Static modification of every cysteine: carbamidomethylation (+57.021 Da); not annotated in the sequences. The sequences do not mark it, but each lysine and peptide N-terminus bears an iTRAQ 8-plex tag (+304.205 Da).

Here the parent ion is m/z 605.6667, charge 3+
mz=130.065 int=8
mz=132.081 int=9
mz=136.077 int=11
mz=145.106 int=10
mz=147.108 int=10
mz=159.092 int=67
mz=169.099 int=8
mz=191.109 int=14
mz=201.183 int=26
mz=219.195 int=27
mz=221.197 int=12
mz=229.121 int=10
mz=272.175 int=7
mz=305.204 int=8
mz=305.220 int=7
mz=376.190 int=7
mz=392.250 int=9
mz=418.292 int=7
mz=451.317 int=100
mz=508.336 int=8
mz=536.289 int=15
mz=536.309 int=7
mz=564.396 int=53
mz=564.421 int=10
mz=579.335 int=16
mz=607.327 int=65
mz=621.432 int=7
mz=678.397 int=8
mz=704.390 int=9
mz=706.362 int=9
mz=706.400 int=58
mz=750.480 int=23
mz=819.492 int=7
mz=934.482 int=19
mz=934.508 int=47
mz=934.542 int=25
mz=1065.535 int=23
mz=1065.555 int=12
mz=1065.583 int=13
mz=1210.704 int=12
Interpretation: SSGAVIDMWIK, very high
Modifications: only the fixed ones; Chemical formula: C68[13C]14H135N19[15N]2O22S; Precursor error: -24.2 ppm; Explained intensity: 59%; Backbone bonds with an ion: 9 of 10; Stretches of unproven order: S2-G3
Fragment ions: 159.092 [imm. W]; 392.250 [b1]; 451.317 [y1]; 536.289 [b3]; 564.396 [y2]; 579.335 [a4]; 607.327 [b4]; 706.400 [b5]; 750.480 [y3]; 819.492 [b6]; 934.508 [b7]; 1065.555 [b8]

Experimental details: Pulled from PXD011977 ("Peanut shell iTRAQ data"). The material is from Arachis hypogaea. Conditions of this sample: run type: fraction series; material: shell; extract: high-pH reversed-phase peptide fraction; itraq channels: mixed treatment conditions. Proteins were digested with trypsin. Spectra from TripleTOF 5600.